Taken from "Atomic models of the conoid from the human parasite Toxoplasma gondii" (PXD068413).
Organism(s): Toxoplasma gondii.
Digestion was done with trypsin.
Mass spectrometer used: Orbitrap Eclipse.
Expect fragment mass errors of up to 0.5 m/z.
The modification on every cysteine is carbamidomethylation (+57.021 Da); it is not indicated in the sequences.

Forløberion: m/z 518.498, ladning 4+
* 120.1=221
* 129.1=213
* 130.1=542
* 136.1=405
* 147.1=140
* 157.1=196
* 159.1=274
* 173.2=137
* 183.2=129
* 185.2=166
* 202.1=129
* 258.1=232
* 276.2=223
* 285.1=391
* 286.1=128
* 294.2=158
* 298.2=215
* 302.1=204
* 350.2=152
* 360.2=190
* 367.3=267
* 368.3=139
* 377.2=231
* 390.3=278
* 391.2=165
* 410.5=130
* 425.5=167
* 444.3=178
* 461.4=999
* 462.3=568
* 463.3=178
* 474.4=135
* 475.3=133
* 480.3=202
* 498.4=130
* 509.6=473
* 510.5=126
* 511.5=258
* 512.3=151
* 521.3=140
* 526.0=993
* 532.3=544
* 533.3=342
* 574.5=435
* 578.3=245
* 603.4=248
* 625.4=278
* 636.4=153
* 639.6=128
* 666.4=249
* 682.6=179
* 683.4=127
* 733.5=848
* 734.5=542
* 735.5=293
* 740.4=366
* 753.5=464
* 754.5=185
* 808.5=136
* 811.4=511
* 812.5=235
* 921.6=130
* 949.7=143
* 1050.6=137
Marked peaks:
mz,ion
147.1,y1
276.2,y2
625.4,y5
740.4,y6
811.4,y7
511.5,y9(2+)
294.2,b2
480.3,b3
753.5,b5
377.2,b5(2+)
921.6,b7
461.4,b7(2+)
1050.6,b8
526.0,b8(2+)
574.5,b9(2+)
129.1,a1 or y1-H2O
666.4,b4 or b11(2+)
136.1,imm(Y)
159.1,imm(W)
754.5,b5+i
812.5,y7+i
Leading candidate: RHWWSPAEPLADYADEK, 0.99
Formula: C95H131N25O28 | Calculated mass: 2069.9595 Da | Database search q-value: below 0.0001 | Protein match: Bax inhibitor 1, related protein (TGME49_255895, S8F3E8) | Residues: 539-555 | Protein's organism: Toxoplasma gondii | Measured neutral mass: 2069.963 Da | Order not shown by the fragments: R1-H2, W4-S5, P6-A7, Y13-D15